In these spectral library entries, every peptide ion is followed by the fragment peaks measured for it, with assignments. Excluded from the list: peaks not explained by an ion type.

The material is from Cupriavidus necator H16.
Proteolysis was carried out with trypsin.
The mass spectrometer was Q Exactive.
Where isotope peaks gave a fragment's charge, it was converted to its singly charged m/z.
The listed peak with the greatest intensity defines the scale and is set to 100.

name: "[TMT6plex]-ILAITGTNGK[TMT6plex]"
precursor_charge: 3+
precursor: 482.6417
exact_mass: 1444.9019
mz_values: [141.0667,159.0776,230.1716,315.2613,343.2561,376.2778,433.2994,456.3403,499.3828,527.3776,530.3163,547.3429,612.4667,640.4615,648.3916,687.4018,688.3875,705.4108,723.4999,741.5104,798.5297]
intensity_values: [6,11,67,12,26,37,48,42,7,100,14,26,5,31,3,8,4,6,9,11,4]
assignment: ["int(TG-18)","int(TG)","tag ion","a1","b1","y1","y2","b2","a3","b3","y3-17","y3","a4","b4","y4","y5-18","y5-17","y5","b5-18","b5","b6"]
Confidence: confident

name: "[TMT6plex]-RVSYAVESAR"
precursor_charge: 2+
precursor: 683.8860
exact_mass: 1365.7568
mz_values: [102.0561,112.0879,136.0768,158.0934,175.1201,229.1315,230.1715,316.1645,333.1902,386.2739,403.7429,453.2778,674.8845,718.4122,778.4824,789.4467,806.4766,877.5503,882.4324,888.5169,905.5436,981.5028,1006.5940,1017.5601,1034.5873,1121.6206,1366.7695]
intensity_values: [2,3,2,4,17,1,12,1,8,3,2,1,3,1,1,4,1,2,2,1,2,5,2,1,9,2,100]
assignment: ["Imm-E","Imm-R-17","Imm-Y","y1-17","y1","y2-17","tag ion","y3-17","y3","b1","b5^2","b6^2","prec-18^2","b4-17","a5","b5-17","b5","a6","y8","b6-17","b6","y9","a7","b7-17","b7","b8","prec"]
Confidence: confident

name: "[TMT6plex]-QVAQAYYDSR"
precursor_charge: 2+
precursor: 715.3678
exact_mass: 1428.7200
mz_values: [101.0720,112.0879,136.0765,158.0934,175.1201,200.1040,230.1715,245.1258,262.1525,271.1397,299.1729,330.2357,358.2306,360.1538,377.1790,429.3043,457.2992,523.2161,528.3370,540.2433,628.3997,656.3956,703.3046,727.4330,774.3439,862.4989,890.4943,902.3975,973.4368,1072.5118,1168.5870]
intensity_values: [4,6,23,11,24,3,45,8,100,3,2,14,33,5,2,4,18,3,16,2,4,16,2,20,4,2,7,4,9,9,16]
assignment: ["Imm-Q","Imm-R-17","Imm-Y","y1-17","y1","int(AQ)","tag ion","y2-17","y2","int(AQA)","int(VAQ)","a1","b1","y3-17","y3","a2","b2","y4-17","b3","y4","a4","b4","y5","b5","y6","a6","b6","y7","y8","y9","b8"]
Confidence: confident

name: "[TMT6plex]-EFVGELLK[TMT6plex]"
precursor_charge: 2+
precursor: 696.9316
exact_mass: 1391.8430
mz_values: [102.0561,120.0819,230.1719,331.2201,359.2147,376.2781,478.2901,489.3625,506.2842,602.4455,605.3525,763.4236,788.5114,791.4153,886.4998,887.5809,904.5028,999.5852,1017.5786,1034.6479,1392.8557]
intensity_values: [11,27,78,8,22,40,5,10,17,6,11,4,12,16,18,5,9,5,5,5,100]
assignment: ["Imm-E","Imm-F","tag ion","a1","b1","y1","a2","y2","b2","y3","b3","a5","y5","b5","b6-18","y6","b6","b7-18","b7","y7","prec"]
Confidence: confident

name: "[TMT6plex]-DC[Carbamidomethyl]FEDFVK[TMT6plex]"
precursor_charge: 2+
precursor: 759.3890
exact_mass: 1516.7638
mz_values: [102.0560,120.0817,230.1716,345.1991,376.2775,475.3463,477.2353,505.2302,622.4152,624.3026,652.2985,737.4420,750.3796,753.3455,781.3402,866.4835,896.3685,1013.5511,1015.4412,1043.4354,1142.5051,1173.5771,1517.7739]
intensity_values: [3,8,50,14,36,12,5,7,16,5,4,6,2,3,7,3,30,3,2,10,7,5,100]
assignment: ["Imm-E","Imm-F","tag ion","b1","y1","y2","a2","b2","y3","a3","b3","y4","prec-18^2","a4","b4","y5","b5","y6","a6","b6","b7","y7","prec"]
Confidence: confident